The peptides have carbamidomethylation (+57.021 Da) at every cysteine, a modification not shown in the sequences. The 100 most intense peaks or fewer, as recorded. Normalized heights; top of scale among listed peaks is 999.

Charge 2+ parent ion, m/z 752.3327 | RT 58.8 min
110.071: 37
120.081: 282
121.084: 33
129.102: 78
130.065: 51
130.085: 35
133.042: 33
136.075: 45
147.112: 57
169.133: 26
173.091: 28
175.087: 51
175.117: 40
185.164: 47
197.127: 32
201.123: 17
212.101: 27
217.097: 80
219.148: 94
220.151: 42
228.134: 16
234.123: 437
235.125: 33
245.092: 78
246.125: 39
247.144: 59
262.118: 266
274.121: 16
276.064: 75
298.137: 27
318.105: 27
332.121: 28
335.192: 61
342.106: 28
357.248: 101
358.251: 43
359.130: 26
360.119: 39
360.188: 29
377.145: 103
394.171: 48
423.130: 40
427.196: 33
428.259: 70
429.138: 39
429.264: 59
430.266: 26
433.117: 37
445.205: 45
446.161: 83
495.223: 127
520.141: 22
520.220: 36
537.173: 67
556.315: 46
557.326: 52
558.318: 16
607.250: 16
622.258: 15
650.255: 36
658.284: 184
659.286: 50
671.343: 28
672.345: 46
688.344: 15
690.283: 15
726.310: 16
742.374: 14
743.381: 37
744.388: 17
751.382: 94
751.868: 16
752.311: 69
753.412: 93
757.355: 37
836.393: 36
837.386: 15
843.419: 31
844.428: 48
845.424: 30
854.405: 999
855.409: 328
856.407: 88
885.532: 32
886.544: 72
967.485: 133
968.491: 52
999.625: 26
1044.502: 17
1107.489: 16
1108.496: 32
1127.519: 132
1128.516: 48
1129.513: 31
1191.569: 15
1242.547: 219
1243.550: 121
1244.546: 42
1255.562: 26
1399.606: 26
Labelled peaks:
147.112 y1+
335.192 y3+
495.223 y4+
658.284 y5+
757.355 y6+
854.405 y7+
967.485 y8+
1127.519 y9+
1242.547 y10+
262.118 b2+
377.145 b3+
537.173 b4+
650.255 b5+
129.102 y1-H2O+
130.085 y1-NH3+
836.393 y7-H2O+
837.386 y7-NH3+
245.092 b2-NH3+
359.130 b3-H2O+
360.119 b3-NH3+
520.141 b4-NH3+
234.123 a2+
169.133 PV-CO internal
197.127 PV internal
246.125 CL-CO internal
274.121 CL internal
276.064 DC internal
360.188 PVY internal
423.130 FDC internal
520.220 PVYC internal
607.250 PVYCS internal
120.081 immonium F
133.042 immonium C(cam)
136.075 immonium Y
121.084 immonium F 13C
235.125 a2+ 13C
659.286 y5+ 13C
855.409 y7+ 13C
856.407 y7+ 13C2
968.491 y8+ 13C
1128.516 y9+ 13C
1129.513 y9+ 13C2
1243.550 y10+ 13C
1244.546 y10+ 13C2
Assignment: NFDCLPVYCSTK, 0.99
Modifications: only the fixed ones
Bond coverage: 9 of 11
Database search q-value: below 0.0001
Protein match: Uncharacterized protein (A0A7M7PW38)
Residues: 144-155
Taxon: Nasonia vitripennis
Measured neutral mass: 1502.651 Da

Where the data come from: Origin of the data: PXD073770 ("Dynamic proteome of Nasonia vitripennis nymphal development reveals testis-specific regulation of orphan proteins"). Sample from Nasonia vitripennis. Enzyme: trypsin. Run on Q Exactive HF.